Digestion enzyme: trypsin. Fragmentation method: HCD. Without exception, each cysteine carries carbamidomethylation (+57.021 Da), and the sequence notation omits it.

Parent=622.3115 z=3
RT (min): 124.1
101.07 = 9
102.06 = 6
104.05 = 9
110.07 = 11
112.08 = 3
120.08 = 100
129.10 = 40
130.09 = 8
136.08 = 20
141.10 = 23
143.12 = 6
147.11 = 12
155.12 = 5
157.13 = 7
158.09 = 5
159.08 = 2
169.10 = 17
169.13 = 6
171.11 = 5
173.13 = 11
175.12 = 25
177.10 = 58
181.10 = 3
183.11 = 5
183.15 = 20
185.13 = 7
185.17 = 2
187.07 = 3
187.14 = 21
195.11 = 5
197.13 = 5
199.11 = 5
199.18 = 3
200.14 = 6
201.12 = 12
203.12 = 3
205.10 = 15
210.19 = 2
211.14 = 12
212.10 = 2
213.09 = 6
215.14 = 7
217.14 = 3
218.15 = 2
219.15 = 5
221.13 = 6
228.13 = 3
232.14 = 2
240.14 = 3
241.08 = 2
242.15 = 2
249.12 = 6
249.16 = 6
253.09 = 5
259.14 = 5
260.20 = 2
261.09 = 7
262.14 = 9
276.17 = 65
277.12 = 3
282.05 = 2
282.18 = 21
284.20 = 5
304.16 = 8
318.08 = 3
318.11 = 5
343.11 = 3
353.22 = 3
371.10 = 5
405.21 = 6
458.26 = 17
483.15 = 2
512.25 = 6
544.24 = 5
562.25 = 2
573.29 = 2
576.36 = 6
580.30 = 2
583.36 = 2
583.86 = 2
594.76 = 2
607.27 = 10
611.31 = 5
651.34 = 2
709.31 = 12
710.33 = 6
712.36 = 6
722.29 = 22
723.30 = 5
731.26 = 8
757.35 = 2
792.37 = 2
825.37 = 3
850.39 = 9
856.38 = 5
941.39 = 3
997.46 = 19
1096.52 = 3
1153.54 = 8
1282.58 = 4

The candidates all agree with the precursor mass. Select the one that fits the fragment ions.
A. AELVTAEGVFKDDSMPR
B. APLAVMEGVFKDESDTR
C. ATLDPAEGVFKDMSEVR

B fits best.

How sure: 99%
Ions assigned:
imm(E) 102.06
imm(M) 104.05
imm(F) 120.08
a2 141.10
y1-NH3 158.09
b2 169.10
y1 175.12
y2-NH3 259.14
y2 276.17
b3 282.18
int. LAV 284.20
int. GVF 304.16
int. MEG 318.11
b4 353.22
y5 607.27
b7 712.36
y6 722.29
y14^2 792.37
y7 850.39
y8 997.46
y9 1096.52
y10 1153.54
y11 1282.58